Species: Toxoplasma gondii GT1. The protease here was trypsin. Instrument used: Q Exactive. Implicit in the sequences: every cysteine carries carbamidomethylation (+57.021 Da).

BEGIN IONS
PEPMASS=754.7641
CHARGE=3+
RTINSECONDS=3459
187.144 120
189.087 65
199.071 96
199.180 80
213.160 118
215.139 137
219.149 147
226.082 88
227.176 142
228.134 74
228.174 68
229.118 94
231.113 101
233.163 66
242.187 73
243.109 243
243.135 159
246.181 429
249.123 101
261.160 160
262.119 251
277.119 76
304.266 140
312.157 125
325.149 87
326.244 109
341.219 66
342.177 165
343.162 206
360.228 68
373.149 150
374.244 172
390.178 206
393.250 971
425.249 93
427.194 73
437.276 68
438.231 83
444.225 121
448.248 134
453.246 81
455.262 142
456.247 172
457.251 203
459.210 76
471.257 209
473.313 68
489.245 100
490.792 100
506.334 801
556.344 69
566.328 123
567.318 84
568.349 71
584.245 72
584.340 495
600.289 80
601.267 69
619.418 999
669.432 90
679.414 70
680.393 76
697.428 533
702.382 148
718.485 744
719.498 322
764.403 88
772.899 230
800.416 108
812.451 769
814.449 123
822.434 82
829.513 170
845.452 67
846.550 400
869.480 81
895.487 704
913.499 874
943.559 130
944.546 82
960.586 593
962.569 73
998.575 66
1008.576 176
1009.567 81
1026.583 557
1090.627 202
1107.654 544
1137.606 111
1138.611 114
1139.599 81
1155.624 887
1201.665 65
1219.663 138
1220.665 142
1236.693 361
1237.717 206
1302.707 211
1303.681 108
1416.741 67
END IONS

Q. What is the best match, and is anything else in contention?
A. KLNDLLDTLEFNQVIIFVK, 0.99

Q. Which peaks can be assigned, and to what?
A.
  619.418 y5
  393.250 y3
  1155.624 b10
  913.499 b8
  506.334 y4
  812.451 b7
  718.485 y6
  895.487 b8-H2O
  960.586 y8
  1026.583 b9
  1107.654 y9
  697.428 b6
  584.340 b5
  246.181 y2
  846.550 y7
  1236.693 y10
  262.119 int. FN
  243.109 int. NQ
  772.899 b13²⁺
  471.257 b4
  343.162 int. LND
  390.178 int. FNQ
  457.251 b8²⁺
  1090.627 y9-NH3
  1008.576 b9-H2O
  456.247 int. LNDL
  374.244 int. IIF
  829.513 y7-NH3
  342.177 int. NQV
  261.160 int. IF
  243.135 int. LE
  1220.665 y10-NH3+i
  227.176 int. LL
  455.262 int. NQVI
  1219.663 y10-NH3
  215.139 int. TL
  448.248 b8-H2O²⁺
  943.559 y8-NH3
  566.328 b5-H2O
  187.144 int. TL-CO
  213.160 int. VI
  1138.611 b10-H2O+i
  1137.606 b10-H2O
  326.244 int. VII
  249.123 int. EF-CO
  489.245 int. FNQV
  229.118 int. DL
  669.432 a6
  567.318 b5-NH3
  822.434 b14²⁺
  453.246 b4-H2O
  199.180 int. LL-CO
  277.119 int. EF
  680.393 b6-NH3
  459.210 int. DTLE
  228.134 int. LN
  242.187 b2
  679.414 b6-H2O
  556.344 a5
  473.313 int. VIIF
  360.228 int. IFV
  1416.741 b12
  233.163 int. IF-CO
  341.219 int. QVI

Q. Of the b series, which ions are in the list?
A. b2, b4, b5, b6, b7, b8, b9, b10, b12, b13 and b14.

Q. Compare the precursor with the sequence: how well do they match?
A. The m/z calculates to 754.7630, so the error is +1.5 ppm.

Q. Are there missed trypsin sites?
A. 1: after K1.

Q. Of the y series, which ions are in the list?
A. y2, y3, y4, y5, y6, y7, y8, y9 and y10.